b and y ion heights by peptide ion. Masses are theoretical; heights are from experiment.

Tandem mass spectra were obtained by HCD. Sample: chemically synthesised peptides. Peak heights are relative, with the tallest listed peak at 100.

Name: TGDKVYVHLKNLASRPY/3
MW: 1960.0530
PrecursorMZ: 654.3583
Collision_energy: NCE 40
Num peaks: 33
159.076 26 b2
182.081 4 y1
274.103 17 b3
279.134 51 y2
297.156 2 y5²⁺
382.203 9 b7²⁺
402.198 15 b4
435.235 7 y3
450.732 9 b8²⁺
474.767 7 y8²⁺
501.267 27 b5
507.274 2 b9²⁺
522.267 19 y4
531.309 4 y9²⁺
571.322 1 b10²⁺
593.304 51 y5
599.838 23 y10²⁺
649.372 8 y11²⁺
664.330 21 b6
706.388 43 y6
730.904 10 y12²⁺
763.398 31 b7
780.438 6 y13²⁺
820.431 100 y7
844.486 2 y14²⁺
900.457 8 b8
930.510 2 y16²⁺
948.526 81 y8
1013.541 2 b9
1061.610 43 y9
1198.669 20 y10
1297.738 6 y11
1460.801 3 y12

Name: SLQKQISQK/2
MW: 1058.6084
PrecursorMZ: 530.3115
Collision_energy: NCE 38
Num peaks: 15
147.113 67 y1
201.123 69 b2
275.171 22 y2
329.182 29 b3
362.203 100 y3
366.224 7 y6²⁺
457.277 30 b4
475.287 53 y4
486.795 8 y8²⁺
585.336 83 b5
603.346 60 y5
698.420 20 b6
731.441 82 y6
785.452 8 b7
859.500 52 y7

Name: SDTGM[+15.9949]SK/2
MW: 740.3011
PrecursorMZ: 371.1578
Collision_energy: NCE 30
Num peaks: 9
147.113 25 y1
203.066 60 b2
234.145 37 y2
270.128 4 y5²⁺
304.114 1 b3
381.180 16 y3
438.202 63 y4
539.249 100 y5
654.276 22 y6